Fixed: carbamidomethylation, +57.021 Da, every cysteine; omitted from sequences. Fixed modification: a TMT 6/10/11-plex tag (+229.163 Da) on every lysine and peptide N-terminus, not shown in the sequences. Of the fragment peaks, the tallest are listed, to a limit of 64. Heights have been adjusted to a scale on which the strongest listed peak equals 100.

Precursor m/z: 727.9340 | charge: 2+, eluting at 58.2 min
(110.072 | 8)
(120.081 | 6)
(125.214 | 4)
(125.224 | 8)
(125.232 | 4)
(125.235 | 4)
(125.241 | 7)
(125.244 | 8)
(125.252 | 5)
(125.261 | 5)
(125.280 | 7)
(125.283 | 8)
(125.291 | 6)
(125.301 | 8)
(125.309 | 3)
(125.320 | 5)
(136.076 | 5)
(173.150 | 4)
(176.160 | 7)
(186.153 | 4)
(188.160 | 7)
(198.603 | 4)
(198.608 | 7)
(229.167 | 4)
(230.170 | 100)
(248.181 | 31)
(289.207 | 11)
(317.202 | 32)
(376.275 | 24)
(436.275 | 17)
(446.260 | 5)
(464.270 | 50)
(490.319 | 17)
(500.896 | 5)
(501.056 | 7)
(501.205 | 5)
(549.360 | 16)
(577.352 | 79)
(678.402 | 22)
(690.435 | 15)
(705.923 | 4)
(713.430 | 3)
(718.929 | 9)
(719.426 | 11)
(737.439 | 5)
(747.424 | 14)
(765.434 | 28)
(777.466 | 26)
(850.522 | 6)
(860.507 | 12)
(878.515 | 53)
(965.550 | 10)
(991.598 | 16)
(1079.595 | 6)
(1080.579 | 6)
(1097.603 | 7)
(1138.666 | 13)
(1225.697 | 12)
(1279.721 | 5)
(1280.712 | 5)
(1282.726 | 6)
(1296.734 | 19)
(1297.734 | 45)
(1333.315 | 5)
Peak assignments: {"120.081": "Imm-F", "230.170": "tag ion", "289.207": "a(1)", "317.202": "b(1)", "376.275": "y(1)", "436.275": "a(2)", "446.260": "b(2)-18", "464.270": "b(2)", "490.319": "y(2)", "549.360": "a(3)", "577.352": "b(3)", "678.402": "b(4)", "690.435": "y(4)", "718.929": "prec-18(2+)", "719.426": "prec-17(2+)", "737.439": "a(5)", "747.424": "b(5)-18", "765.434": "b(5)", "777.466": "y(5)", "850.522": "a(6)", "860.507": "b(6)-18", "878.515": "b(6)", "965.550": "b(7)", "991.598": "y(7)", "1079.595": "b(8)", "1138.666": "y(8)"}
Possible peptides:
  SFITSISNK (very strong)
PTMs: only the fixed ones | Elemental formula: C60[13C]8H113N13[15N]2O19 | Share of listed intensity explained: 67% | Bonds covered: 8 of 8

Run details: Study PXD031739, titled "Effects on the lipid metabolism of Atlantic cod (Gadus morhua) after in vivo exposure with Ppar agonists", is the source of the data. The sample was obtained from Gadus morhua. The peptides come from proteins digested with trypsin. The instrument was Q Exactive, and the fragmentation method was HCD.